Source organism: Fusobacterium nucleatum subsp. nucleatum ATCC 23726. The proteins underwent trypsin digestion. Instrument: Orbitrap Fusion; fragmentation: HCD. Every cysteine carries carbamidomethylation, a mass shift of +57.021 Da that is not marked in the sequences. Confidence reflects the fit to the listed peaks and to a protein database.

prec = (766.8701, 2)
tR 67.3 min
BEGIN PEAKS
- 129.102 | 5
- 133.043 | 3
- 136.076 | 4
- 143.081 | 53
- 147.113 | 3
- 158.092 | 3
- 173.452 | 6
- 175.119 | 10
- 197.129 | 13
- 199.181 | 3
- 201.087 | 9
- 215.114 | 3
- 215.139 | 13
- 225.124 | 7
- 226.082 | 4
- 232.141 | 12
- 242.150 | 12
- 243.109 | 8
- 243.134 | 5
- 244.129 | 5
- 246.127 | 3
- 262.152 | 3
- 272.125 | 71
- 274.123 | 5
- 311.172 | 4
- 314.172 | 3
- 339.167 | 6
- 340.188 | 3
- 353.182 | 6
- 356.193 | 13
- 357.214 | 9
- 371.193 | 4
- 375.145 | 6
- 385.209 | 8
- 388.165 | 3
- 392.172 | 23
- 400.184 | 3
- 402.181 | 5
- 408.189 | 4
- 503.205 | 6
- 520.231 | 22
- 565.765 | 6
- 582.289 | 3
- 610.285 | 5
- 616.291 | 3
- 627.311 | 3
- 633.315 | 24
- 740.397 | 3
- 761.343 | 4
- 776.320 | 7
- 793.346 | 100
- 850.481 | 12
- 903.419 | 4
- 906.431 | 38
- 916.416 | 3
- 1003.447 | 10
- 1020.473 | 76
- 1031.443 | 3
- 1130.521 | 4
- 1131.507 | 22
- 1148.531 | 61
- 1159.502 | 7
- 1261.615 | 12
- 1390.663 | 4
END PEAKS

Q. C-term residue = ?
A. R, arginine.

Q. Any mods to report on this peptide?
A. No, nothing to report.

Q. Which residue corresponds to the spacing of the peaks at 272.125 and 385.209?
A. The step is 113.084; leucine or isoleucine (L/I) has residue mass 113.084 and matches it.

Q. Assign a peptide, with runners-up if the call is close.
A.
1. AAEIQNICLQCGR (99%)

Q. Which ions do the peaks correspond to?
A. 133.043 -> C(cam) immonium; 143.081 -> b2+; 158.092 -> y1-NH3+; 175.119 -> y1+; 201.087 -> internal-AE; 215.114 -> y2-NH3+; 215.139 -> internal-EI-CO; 225.124 -> internal-EI-H2O; 232.141 -> y2+; 242.150 -> internal-IQ; 243.109 -> internal-QN; 243.134 -> internal-EI; 244.129 -> a3+; 246.127 -> internal-IC-CO; 272.125 -> b3+; 274.123 -> internal-IC; 314.172 -> internal-AEI; 353.182 -> internal-EIQ-H2O; 356.193 -> internal-IQN; 357.214 -> a4+; 371.193 -> internal-EIQ; 375.145 -> y3-NH3+; 385.209 -> b4+; 388.165 -> internal-NIC; 392.172 -> y3+; 402.181 -> internal-CLQ; 503.205 -> y4-NH3+; 520.231 -> y4+; 610.285 -> b6-NH3+; 616.291 -> y5-NH3+; 627.311 -> b6+; 633.315 -> y5+; 740.397 -> b7+; 776.320 -> y6-NH3+; 793.346 -> y6+; 906.431 -> y7+; 1003.447 -> y8-NH3+; 1020.473 -> y8+; 1131.507 -> y9-NH3+; 1148.531 -> y9+; 1261.615 -> y10+; 1390.663 -> y11+

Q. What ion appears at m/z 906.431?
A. For m/z 906.431, the assignment is y7+: the last 7 residues (ICLQCGR), charge 1+.

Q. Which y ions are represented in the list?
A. y1, y2, y3, y4, y5, y6, y7, y8, y9, y10 and y11.